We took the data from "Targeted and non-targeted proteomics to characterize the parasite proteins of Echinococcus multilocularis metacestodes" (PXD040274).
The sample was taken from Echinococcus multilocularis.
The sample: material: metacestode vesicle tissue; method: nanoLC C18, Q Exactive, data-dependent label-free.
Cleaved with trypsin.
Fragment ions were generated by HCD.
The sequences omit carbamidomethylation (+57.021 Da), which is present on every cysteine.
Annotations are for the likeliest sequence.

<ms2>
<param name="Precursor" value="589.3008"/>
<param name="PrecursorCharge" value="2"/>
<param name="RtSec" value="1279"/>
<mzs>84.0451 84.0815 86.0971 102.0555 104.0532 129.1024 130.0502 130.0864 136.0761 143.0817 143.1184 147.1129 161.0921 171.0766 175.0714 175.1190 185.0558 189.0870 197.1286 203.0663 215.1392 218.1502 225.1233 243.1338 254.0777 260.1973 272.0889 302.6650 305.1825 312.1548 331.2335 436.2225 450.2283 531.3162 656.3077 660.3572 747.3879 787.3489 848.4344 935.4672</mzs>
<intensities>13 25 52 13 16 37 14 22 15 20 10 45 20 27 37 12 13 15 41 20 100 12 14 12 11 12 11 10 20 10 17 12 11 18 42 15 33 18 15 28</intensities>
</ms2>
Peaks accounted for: y1 +K = 147.11, y2 +I = 260.20, y3 +A = 331.23, y5 +AE = 531.32, y6 +E = 660.36, y7 +S = 747.39, y8 +T = 848.43, y9 +S = 935.47, b2 +EL = 243.13, y1-H2O = 129.10, y1-NH3 = 130.09, b2-H2O = 225.12, b3-H2O = 312.15, a1 = 102.06, a2 = 215.14, ST-CO internal = 161.09, ST-H2O internal = 171.08, ST internal = 189.09, imm. E-H2O = 84.05, imm. K-NH3 = 84.08, imm. L/I = 86.10
Candidates: {"ELSTSEAEAIK": "99%"}
Mods: none
Precursor error: -0.3 ppm
Intensity explained: 61%
Backbone bonds with an ion: 8 of 10
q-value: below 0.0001
Protein match: Dnaj protein subfamily b 1 (EmuJ_000256000, A0A087W2H1)
Protein positions: 326-336
Species: Echinococcus multilocularis
Order not fixed by the main ion series: E1-L2, A7-E8
Apparently also in the isolation window: DSSTMGYMSAK, charge 2, m/z 589.25; its peaks: b2 = 203.07, y2 = 218.15, y3 = 305.18, y4 = 436.22, y6 = 656.31, y7 = 787.35